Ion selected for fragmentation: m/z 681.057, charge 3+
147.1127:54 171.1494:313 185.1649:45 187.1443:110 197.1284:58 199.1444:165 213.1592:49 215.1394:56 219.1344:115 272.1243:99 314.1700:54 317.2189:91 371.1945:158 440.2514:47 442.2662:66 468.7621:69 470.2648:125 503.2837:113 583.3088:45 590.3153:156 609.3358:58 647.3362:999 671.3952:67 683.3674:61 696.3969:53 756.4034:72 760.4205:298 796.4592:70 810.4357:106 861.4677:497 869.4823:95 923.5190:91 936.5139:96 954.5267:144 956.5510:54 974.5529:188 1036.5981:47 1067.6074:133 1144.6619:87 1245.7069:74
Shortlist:
1. VVDGVVNLTGLLTLGSGEGLK [almost certain, 99%]
Mods: none; Explained intensity: 82%; Bond coverage: 16 of 20; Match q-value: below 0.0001; Observed mass: 2040.149 Da; Residues the ladder does not order: V6-N7, G17-E18, G19-L20
What each peak is:
147.1127 54 y1
171.1494 313 a2
185.1649 45 ?
187.1443 110 int. LT-28
197.1284 58 int. LT-18
199.1444 165 b2
213.1592 49 ?
215.1394 56 int. LT
219.1344 115 ?
272.1243 99 int. VDG
314.1700 54 b3
317.2189 91 y3
371.1945 158 b4
440.2514 47 ?
442.2662 66 a5
468.7621 69 ?
470.2648 125 b5
503.2837 113 y5
583.3088 45 ?
590.3153 156 y6
609.3358 58 ?
647.3362 999 y7
671.3952 67 ?
683.3674 61 b7
696.3969 53 ?
756.4034 72 ?
760.4205 298 y8
796.4592 70 b8
810.4357 106 ?
861.4677 497 y9
869.4823 95 ?
923.5190 91 ?
936.5139 96 b10-18
954.5267 144 b10
956.5510 54 y10-18
974.5529 188 y10
1036.5981 47 ?
1067.6074 133 b11
1144.6619 87 y12
1245.7069 74 y13

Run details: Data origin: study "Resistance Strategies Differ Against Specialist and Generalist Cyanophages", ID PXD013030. The sample: organism: Synechococcus; treatment: cyanophage infection. The enzyme used for digestion was trypsin. Run on Q Exactive, fragmented with HCD.